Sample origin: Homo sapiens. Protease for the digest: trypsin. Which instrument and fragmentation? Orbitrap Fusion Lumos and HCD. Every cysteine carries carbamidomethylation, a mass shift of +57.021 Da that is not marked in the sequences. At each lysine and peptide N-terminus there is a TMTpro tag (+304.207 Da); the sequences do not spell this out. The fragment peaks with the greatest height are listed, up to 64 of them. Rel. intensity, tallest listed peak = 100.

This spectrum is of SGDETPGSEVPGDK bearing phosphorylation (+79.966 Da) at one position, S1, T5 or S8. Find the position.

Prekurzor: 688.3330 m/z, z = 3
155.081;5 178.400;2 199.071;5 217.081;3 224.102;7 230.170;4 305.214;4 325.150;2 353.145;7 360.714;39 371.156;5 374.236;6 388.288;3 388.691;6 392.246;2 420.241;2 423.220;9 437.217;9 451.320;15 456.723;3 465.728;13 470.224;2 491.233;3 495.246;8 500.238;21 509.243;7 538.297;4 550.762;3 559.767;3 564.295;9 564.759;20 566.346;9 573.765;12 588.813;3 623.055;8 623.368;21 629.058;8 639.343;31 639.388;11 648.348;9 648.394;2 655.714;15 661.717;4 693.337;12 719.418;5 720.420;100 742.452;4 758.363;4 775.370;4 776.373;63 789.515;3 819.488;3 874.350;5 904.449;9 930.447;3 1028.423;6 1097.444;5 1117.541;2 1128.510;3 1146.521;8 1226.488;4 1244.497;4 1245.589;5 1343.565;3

b5 at 874.350 and b7 at 1028.423 can be matched with the modification on T5, but not with it on S8. b1 at 392.246, b3 at 564.295 and b4 at 693.337 will fit T5 but will not fit S1. The site of modification is T5; the peptide is SGDET(ph)PGSEVPGDK.

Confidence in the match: 0.99
Peak labels: 451.320 = y1 +K, 566.346 = y2 +D, 623.368 = y3 +G, 720.420 = y4 +P, 360.714 = y4^2+, 819.488 = y5 +V, 392.246 = b1 +S, 564.295 = b3 +GD, 693.337 = b4 +E, 874.350 = b5 +T(ph), 1028.423 = b7 +PG, 1244.497 = b9 +SE, 1343.565 = b10 +V, 776.373 = b5-H3PO4, 930.447 = b7-H3PO4, 1097.444 = b8-H2O, 1146.521 = b9-H3PO4, 1226.488 = b9-H2O, 1245.589 = b10-H3PO4, 155.081 = int PG, 199.071 = int SE-H2O, 217.081 = int SE, 371.156 = int PGSE, 470.224 = int PGSEV, 305.214 = intact tag